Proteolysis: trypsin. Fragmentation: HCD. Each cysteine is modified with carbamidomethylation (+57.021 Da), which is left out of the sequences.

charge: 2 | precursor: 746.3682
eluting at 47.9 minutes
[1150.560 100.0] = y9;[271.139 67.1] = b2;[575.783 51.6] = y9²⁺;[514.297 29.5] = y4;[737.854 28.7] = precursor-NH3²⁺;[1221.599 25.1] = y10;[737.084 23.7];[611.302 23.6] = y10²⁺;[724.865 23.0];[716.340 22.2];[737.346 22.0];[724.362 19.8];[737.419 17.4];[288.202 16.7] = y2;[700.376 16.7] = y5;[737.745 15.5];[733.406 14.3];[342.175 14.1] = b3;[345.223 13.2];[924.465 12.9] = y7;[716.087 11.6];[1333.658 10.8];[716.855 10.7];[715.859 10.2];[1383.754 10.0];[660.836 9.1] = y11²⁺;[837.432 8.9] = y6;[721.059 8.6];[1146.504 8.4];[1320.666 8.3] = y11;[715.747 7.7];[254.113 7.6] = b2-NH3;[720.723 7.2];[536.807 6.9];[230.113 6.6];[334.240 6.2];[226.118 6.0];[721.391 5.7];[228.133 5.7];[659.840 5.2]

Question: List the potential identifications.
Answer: [Carbamyl]-QVAPESHWPELR (confident, 99%)

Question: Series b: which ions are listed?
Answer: b2 and b3.

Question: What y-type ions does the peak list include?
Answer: y2, y4, y5, y6, y7, y9, y10 and y11.

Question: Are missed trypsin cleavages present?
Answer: It has none.